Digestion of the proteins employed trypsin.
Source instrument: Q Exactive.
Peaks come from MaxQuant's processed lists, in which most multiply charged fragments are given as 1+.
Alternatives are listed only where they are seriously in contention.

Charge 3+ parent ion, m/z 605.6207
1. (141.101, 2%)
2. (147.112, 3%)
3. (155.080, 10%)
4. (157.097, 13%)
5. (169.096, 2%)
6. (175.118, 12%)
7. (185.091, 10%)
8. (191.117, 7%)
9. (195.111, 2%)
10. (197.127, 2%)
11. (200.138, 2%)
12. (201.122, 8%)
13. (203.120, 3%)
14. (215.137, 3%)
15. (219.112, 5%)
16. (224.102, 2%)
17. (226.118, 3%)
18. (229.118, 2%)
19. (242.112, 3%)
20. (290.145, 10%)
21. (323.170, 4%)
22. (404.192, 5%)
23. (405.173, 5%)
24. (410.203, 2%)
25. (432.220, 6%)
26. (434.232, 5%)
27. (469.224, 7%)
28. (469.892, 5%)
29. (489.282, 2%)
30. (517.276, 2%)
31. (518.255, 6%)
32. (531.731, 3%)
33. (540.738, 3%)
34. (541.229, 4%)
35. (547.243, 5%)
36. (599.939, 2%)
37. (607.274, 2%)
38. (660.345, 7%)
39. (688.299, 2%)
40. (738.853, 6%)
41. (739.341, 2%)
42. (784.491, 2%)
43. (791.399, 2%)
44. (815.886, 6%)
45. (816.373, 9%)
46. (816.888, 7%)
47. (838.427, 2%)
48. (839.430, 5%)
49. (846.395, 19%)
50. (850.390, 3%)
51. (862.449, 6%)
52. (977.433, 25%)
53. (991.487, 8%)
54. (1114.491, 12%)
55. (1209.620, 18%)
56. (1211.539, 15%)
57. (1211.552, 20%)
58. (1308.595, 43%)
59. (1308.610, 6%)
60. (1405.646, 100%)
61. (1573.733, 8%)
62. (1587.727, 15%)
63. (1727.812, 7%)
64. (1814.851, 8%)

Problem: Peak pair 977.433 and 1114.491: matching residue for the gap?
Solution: The separation is 137.058, consistent with histidine (H) at residue mass 137.059.

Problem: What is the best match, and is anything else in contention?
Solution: {"SPGPAPPPHMGELDQER": 0.99}

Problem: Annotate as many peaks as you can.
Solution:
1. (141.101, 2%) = internal-PA-CO
2. (147.112, 3%) = unknown
3. (155.080, 10%) = internal-PG
4. (157.097, 13%) = a2
5. (169.096, 2%) = internal-PA
6. (175.118, 12%) = y1
7. (185.091, 10%) = b2
8. (191.117, 7%) = unknown
9. (195.111, 2%) = internal-PP
10. (197.127, 2%) = unknown
11. (200.138, 2%) = unknown
12. (201.122, 8%) = internal-LD-CO
13. (203.120, 3%) = unknown
14. (215.137, 3%) = unknown
15. (219.112, 5%) = unknown
16. (224.102, 2%) = b3-H2O
17. (226.118, 3%) = internal-GPA
18. (229.118, 2%) = internal-LD
19. (242.112, 3%) = b3
20. (290.145, 10%) = unknown
21. (323.170, 4%) = internal-PGPA
22. (404.192, 5%) = unknown
23. (405.173, 5%) = unknown
24. (410.203, 2%) = b5
25. (432.220, 6%) = y3
26. (434.232, 5%) = unknown
27. (469.224, 7%) = unknown
28. (469.892, 5%) = unknown
29. (489.282, 2%) = unknown
30. (517.276, 2%) = internal-PGPAPP
31. (518.255, 6%) = unknown
32. (531.731, 3%) = unknown
33. (540.738, 3%) = unknown
34. (541.229, 4%) = unknown
35. (547.243, 5%) = y4
36. (599.939, 2%) = p-NH3(3+)
37. (607.274, 2%) = unknown
38. (660.345, 7%) = unknown
39. (688.299, 2%) = unknown
40. (738.853, 6%) = y13(2+)
41. (739.341, 2%) = unknown
42. (784.491, 2%) = unknown
43. (791.399, 2%) = unknown
44. (815.886, 6%) = y15(2+)
45. (816.373, 9%) = unknown
46. (816.888, 7%) = unknown
47. (838.427, 2%) = b9
48. (839.430, 5%) = unknown
49. (846.395, 19%) = y7
50. (850.390, 3%) = unknown
51. (862.449, 6%) = unknown
52. (977.433, 25%) = y8
53. (991.487, 8%) = unknown
54. (1114.491, 12%) = y9
55. (1209.620, 18%) = unknown
56. (1211.539, 15%) = unknown
57. (1211.552, 20%) = y10
58. (1308.595, 43%) = y11
59. (1308.610, 6%) = unknown
60. (1405.646, 100%) = y12
61. (1573.733, 8%) = y14
62. (1587.727, 15%) = unknown
63. (1727.812, 7%) = y16
64. (1814.851, 8%) = p

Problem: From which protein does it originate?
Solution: GRB10-interacting GYF protein 2 (GIGYF2, Q6Y7W6), residues 593 to 609.

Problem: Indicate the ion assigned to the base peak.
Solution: m/z: 1405.646 | Ion: y12 | Description: the last 12 residues (PPPHMGELDQER), charge 1+